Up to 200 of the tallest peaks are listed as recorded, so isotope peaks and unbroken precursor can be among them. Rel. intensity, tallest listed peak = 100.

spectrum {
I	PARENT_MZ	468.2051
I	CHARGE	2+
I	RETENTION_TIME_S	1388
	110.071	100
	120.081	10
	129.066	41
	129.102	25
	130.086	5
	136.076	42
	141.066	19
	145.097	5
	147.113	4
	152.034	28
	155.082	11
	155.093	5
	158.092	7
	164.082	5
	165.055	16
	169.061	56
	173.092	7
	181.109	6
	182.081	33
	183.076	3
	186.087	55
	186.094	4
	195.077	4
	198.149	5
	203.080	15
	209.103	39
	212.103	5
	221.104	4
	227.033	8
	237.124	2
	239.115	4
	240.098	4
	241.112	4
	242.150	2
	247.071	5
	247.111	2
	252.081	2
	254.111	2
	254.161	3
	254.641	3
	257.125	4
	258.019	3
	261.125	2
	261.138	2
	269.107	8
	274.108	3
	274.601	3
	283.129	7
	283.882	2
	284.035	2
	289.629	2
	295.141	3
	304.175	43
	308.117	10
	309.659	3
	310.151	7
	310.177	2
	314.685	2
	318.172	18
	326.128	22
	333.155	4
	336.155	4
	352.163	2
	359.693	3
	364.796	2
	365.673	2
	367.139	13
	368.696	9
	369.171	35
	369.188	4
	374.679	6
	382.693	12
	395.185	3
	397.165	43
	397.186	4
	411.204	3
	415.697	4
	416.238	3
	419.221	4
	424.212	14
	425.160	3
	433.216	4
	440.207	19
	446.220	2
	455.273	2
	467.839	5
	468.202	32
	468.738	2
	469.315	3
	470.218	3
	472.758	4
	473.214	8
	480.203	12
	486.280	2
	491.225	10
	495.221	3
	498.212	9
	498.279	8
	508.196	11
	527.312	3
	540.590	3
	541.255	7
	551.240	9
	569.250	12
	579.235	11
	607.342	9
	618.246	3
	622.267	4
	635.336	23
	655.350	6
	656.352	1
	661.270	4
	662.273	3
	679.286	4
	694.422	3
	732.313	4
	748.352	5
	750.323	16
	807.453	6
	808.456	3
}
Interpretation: GQAGMHATY
Probability: 0.99
Other contenders: none
PTMs: none; Chemical formula: C39H58N12O13S; Theoretical neutral mass: 934.3967 Da; Precursor mass error: -1.1 ppm; Intensity explained: 39%; Source protein: Mitochondrial import receptor subunit TOM40 homolog (TOMM40, O96008); Location: 266-274; Observed mass: 934.396 Da; Order not fixed by the main ion series: G1-Q2, H6-A7
Peak labels:
182.081	y1
283.129	y2
491.225	y4
622.267	y5
679.286	y6
750.323	y7
186.087	b2
257.125	b3
336.155	y3-H2O
473.214	y4-H2O
661.270	y6-H2O
732.313	y7-H2O
169.061	b2-NH3
239.115	b3-H2O
240.098	b3-NH3
158.092	a2
468.202	parent++
310.151	int(HAT)
326.128	int(GMH)
397.165	int(AGMH)
110.071	immonium H
136.076	immonium Y
662.273	y6-H2O 13C

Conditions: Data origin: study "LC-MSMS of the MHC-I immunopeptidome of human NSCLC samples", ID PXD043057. Species: Homo sapiens. Enzyme: none (no digestion step). Mass spectrometer used: orbitrap.